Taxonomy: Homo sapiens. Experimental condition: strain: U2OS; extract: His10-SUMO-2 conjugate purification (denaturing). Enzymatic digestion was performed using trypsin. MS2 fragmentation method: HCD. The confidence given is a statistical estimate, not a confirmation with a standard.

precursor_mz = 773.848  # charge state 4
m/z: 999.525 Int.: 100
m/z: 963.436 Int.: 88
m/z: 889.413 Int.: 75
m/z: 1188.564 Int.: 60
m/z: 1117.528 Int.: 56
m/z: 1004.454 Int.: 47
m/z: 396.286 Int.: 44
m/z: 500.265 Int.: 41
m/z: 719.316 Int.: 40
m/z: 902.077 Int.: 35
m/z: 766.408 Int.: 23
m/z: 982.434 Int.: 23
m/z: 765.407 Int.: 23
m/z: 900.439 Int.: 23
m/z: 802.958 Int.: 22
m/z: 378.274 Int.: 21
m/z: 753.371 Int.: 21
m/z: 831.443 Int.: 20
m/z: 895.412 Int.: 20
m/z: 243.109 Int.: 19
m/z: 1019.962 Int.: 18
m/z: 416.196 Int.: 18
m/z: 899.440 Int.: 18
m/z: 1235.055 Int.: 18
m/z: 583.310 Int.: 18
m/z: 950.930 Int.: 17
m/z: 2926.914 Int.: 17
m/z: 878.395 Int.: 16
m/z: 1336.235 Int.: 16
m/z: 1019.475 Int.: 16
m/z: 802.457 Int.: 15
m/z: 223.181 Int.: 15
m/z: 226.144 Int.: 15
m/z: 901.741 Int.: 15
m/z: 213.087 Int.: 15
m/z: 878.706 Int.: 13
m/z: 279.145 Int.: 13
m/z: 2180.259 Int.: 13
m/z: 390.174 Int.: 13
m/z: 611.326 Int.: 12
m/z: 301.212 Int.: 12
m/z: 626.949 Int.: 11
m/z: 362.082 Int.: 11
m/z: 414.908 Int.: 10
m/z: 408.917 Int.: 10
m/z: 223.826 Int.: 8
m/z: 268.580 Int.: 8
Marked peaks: 719.316 (y6+) | 889.413 (y8+ +GI) | 1004.454 (y9+ +D) | 1117.528 (y10+ +L) | 1188.564 (y11+ +A) | 950.930 (y17++) | 1019.475 (y18++ +H) | 390.174 (b4+) | 243.109 (internal GGQ)
Putative peptide: FGGQAYSDVEHTSVQC(cam)HALDGIEC(cam)ASPR with an M+1 precursor, probable
Chemical formula: C129H195N39O46S2 | Protein match: TM2 domain-containing protein 2 (TM2D2, Q9BX73) | Protein positions: 106-133 | Protein's organism: Homo sapiens